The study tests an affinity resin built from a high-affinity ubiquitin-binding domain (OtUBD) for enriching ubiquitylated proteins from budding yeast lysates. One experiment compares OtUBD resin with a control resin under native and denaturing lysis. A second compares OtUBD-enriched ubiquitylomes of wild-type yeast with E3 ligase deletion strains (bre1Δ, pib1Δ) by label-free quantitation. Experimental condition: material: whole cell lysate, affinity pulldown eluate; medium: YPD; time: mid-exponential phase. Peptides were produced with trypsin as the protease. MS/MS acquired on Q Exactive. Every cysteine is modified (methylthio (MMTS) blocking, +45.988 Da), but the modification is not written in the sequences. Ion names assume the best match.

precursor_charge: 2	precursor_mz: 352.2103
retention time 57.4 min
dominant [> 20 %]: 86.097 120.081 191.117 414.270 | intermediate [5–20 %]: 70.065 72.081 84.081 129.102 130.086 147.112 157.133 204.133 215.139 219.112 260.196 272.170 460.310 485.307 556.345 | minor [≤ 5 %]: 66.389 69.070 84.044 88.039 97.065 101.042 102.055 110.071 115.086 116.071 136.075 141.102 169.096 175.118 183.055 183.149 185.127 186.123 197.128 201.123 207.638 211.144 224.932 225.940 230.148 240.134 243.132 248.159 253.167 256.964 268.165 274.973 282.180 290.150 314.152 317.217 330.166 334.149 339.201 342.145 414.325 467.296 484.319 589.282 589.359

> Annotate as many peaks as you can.
147.112 → y(1) +K
204.133 → y(2) +G
317.217 → y(3) +L
414.270 → y(4) +P
207.638 → y(4)++
485.307 → y(5) +A
556.345 → y(6) +A
219.112 → b(2) +FA
290.150 → b(3) +A
129.102 → y(1)-H2O
130.086 → y(1)-NH3
186.123 → y(2)-H2O
191.117 → a(2)
141.102 → int AP-CO
169.096 → int AP
183.149 → int PL-CO
211.144 → int PL
240.134 → int AAP
268.165 → int PLG
282.180 → int APL
339.201 → int APLG
70.065 → Imm-P
84.081 → Imm-K-NH3
86.097 → Imm-L/I
120.081 → Imm-F

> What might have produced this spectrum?
FAAPLGK, very strong

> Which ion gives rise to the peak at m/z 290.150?
For m/z 290.150, the assignment is b(3): the first 3 residues (FAA), charge 1+.

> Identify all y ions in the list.
y1, y2, y3, y4, y5 and y6.

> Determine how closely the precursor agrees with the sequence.
Taking 352.2105 as the calculated m/z, the error equals -0.6 ppm.

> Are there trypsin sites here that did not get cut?
No missed sites.